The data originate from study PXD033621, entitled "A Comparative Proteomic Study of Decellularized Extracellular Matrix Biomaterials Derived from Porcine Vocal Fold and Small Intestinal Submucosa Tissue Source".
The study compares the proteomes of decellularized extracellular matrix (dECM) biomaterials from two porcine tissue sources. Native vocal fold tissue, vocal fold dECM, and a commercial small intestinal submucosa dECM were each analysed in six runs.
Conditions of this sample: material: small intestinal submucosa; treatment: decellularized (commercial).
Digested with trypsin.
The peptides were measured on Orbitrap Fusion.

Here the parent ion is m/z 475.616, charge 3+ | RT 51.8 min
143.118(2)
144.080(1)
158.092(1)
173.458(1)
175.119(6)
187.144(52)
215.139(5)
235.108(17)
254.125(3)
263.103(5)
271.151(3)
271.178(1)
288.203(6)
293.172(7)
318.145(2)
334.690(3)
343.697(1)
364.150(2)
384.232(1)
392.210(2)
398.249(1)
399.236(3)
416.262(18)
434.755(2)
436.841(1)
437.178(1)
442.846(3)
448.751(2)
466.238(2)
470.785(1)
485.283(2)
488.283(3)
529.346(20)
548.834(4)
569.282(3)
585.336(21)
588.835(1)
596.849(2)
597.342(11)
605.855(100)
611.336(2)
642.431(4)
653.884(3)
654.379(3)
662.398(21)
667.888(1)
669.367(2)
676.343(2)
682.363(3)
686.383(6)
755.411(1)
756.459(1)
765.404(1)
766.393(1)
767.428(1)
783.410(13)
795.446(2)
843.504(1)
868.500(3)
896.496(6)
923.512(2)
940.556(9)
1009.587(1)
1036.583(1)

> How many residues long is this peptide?
12 residues in total.

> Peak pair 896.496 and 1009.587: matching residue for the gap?
The interval measures 113.091 and matches leucine or isoleucine (L/I), residue mass 113.084.

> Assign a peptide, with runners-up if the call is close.
TLNRPSNLLQLR [near certain, 99%]

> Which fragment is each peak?
175.119: y1 +R
288.203: y2 +L
416.262: y3 +Q
529.346: y4 +L
642.431: y5 +L
843.504: y7 +SN
940.556: y8 +P
470.785: y8++
548.834: y9++ +R
605.855: y10++ +N
662.398: y11++ +L
215.139: b2 +TL
485.283: b4 +NR
669.367: b6 +PS
783.410: b7 +N
392.210: b7++
896.496: b8 +L
448.751: b8++
1009.587: b9 +L
158.092: y1-NH3
271.178: y2-NH3
398.249: y3-H2O
399.236: y3-NH3
596.849: y10-H2O++
597.342: y10-NH3++
653.884: y11-NH3++
765.404: b7-H2O
187.144: a2
868.500: a8
271.151: internal NR

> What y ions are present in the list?
y1, y2, y3, y4, y5, y7, y8, y9, y10 and y11.

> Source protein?
Serpin domain-containing protein (LOC396684, F1SCC7), residues 168 to 179; it is shared, with other genes numbering 4.